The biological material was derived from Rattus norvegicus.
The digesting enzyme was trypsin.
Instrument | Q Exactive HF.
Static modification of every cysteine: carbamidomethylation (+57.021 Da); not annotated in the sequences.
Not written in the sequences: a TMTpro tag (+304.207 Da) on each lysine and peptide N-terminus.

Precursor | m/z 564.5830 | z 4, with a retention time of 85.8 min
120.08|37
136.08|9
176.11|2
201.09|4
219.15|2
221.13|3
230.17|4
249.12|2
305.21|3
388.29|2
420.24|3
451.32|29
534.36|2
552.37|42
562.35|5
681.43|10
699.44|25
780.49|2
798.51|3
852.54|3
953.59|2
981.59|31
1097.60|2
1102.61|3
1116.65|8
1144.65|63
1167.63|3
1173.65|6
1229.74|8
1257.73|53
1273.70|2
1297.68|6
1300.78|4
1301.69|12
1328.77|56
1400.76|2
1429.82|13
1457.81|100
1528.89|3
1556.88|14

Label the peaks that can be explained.
120.08 (immonium F); 136.08 (immonium Y); 201.09 (AE internal); 221.13 (FT-CO internal); 249.12 (FT internal); 305.21 (cleaved tag); 420.24 (b1); 451.32 (y1); 534.36 (y2-H2O); 552.37 (y2); 562.35 (KE internal); 681.43 (y3-H2O); 699.44 (y3); 780.49 (y4-H2O); 798.51 (y4); 852.54 (b2); 953.59 (a3); 981.59 (b3); 1116.65 (a4); 1144.65 (b4); 1229.74 (a5); 1257.73 (b5); 1300.78 (a6); 1328.77 (b6); 1429.82 (a7); 1457.81 (b7); 1528.89 (a8); 1556.88 (b8)

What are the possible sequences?
DKEYLAEVFTK
Probability: 99%

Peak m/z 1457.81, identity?
The peak at m/z 1457.81 is b7: the first 7 residues (DKEYLAE), charge 1+.

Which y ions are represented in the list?
y1, y2, y3 and y4.

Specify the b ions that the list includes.
b1, b2, b3, b4, b5, b6, b7 and b8.

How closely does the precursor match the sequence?
With a calculated m/z of 564.5830, the error comes to -0.1 ppm.